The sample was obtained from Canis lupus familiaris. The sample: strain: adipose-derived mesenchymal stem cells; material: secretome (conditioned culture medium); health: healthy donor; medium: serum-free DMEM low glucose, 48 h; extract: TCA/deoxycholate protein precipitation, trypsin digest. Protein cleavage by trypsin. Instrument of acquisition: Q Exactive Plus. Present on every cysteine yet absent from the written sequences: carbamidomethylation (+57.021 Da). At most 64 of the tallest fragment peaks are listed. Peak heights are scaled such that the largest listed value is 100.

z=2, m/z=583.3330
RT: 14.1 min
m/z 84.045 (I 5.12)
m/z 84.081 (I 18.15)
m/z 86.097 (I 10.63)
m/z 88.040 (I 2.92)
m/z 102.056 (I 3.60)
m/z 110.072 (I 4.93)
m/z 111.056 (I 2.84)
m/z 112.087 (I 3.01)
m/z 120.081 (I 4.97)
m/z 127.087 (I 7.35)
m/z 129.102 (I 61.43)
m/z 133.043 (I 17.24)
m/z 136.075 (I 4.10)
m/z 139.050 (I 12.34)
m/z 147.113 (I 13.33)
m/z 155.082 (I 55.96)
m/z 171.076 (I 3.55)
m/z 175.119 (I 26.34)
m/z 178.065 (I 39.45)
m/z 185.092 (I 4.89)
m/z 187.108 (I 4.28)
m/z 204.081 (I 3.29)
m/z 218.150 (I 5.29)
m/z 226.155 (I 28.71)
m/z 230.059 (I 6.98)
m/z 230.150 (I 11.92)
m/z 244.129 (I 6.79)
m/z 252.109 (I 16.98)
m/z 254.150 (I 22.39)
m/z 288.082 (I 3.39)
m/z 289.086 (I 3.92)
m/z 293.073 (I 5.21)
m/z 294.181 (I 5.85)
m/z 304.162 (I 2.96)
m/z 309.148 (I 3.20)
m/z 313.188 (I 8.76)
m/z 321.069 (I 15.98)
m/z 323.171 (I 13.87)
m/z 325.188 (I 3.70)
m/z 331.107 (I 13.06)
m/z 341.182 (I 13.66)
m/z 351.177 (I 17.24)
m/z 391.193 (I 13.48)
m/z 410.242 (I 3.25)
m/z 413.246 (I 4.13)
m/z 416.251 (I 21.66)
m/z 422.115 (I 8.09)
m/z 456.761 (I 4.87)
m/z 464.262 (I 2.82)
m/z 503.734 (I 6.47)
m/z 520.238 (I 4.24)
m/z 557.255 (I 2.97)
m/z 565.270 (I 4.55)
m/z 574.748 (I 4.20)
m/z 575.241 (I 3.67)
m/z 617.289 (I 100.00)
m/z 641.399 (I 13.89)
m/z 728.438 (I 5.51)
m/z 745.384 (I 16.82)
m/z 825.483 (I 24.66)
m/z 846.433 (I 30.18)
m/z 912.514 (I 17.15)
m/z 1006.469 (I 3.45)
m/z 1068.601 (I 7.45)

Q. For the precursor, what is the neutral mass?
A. 1164.651 Da. Working: subtract the proton mass 1.00728 from the m/z, then multiply by 2.

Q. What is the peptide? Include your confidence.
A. {"PGVSPSPKPTAK": "99%"}

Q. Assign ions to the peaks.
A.
84.081,Imm-K-NH3
127.087,a2
129.102,y1-H2O
147.113,y1
155.082,b2
218.150,y2
226.155,a3
244.129,internal GVS
254.150,b3
313.188,a4
323.171,b4-H2O
341.182,b4
410.242,internal PSPK
413.246,y8++
416.251,y4
456.761,y9++
641.399,y6
825.483,y8
912.514,y9
1068.601,y11

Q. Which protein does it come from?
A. Adenylyl cyclase-associated protein (CAP1, A0A8C0YXX5), residues 305 to 316.

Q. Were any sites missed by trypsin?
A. It has none.

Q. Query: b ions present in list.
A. b2, b3 and b4.